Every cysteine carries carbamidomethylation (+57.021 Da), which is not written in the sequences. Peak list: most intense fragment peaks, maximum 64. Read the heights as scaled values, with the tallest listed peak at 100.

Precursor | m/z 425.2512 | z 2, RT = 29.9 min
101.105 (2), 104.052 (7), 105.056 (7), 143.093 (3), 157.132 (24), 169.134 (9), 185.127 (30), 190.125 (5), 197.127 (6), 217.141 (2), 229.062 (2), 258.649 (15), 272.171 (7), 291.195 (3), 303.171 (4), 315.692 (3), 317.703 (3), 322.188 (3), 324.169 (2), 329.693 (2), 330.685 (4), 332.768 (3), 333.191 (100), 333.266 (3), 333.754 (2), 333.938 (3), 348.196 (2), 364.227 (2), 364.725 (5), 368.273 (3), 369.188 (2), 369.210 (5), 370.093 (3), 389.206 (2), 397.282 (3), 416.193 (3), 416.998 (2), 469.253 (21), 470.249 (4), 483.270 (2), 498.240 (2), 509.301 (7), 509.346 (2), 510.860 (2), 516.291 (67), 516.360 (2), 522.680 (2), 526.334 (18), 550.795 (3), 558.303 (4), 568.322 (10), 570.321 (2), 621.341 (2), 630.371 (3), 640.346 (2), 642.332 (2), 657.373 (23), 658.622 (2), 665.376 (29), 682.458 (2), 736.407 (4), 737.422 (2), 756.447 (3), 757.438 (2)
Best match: IAPVFFR (confidence 0.99)
Modified residues: none
Formula: C43H64N10O8
Error: -3.5 ppm
Protein: 3-hydroxyisobutyryl-CoA hydrolase, mitochondrial (HIBCH, Q6NVY1)
Position in protein: 113-119
Protein's organism: Homo sapiens
Measured neutral mass: 848.488 Da
Peak annotations: {"157.132": "a2", "169.134": "internal-PV-CO", "185.127": "b2", "197.127": "internal-PV", "322.188": "y2", "333.191": "y5²⁺", "469.253": "y3", "568.322": "y4", "657.373": "b6-H2O", "665.376": "y5", "736.407": "y6"}

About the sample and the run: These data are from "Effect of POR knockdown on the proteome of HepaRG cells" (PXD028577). Source species: Homo sapiens. Sample conditions: strain: HepaRG; material: differentiated HepaRG cells. The proteins had been digested by trypsin. The instrument in this experiment was 6550 iFunnel Q-TOF LC/MS.